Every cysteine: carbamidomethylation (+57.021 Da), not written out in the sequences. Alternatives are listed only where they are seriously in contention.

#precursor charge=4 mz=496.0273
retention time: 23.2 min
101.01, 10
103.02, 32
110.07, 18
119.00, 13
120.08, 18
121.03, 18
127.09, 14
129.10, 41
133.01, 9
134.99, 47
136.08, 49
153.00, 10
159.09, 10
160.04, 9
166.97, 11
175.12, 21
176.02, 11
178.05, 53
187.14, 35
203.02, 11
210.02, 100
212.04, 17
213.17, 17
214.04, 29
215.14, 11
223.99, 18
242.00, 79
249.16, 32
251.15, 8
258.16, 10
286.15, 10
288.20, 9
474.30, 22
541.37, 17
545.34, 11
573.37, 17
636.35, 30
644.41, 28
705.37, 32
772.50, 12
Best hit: IYLDHLNNPEKAVSIVR
Reliability: 90%
Chemical formula: C89H145N25O26 | Mass error: +0.4 ppm | Intensity explained: 21% | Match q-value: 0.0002 | Protein match: WD repeat-containing protein 19 (Wdr19, Q3UGF1) | Measured neutral mass: 1980.080 Da
Peaks accounted for: 136.08 -> immonium Y, 249.16 -> a2, 644.41 -> y6, 474.30 -> y4, 175.12 -> y1, 110.07 -> immonium H, 573.37 -> y5, 772.50 -> y7

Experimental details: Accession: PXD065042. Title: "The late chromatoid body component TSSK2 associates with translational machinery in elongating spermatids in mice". Taxonomy: Mus musculus. The sample: strain: C57BL/6; material: testis lysate; treatment: anti-TSSK2 immunoprecipitation; extract: co-immunoprecipitation on Protein G beads. Proteolysis was carried out with trypsin. Mass spectrometer: Q Exactive HF. Fragmentation method: HCD.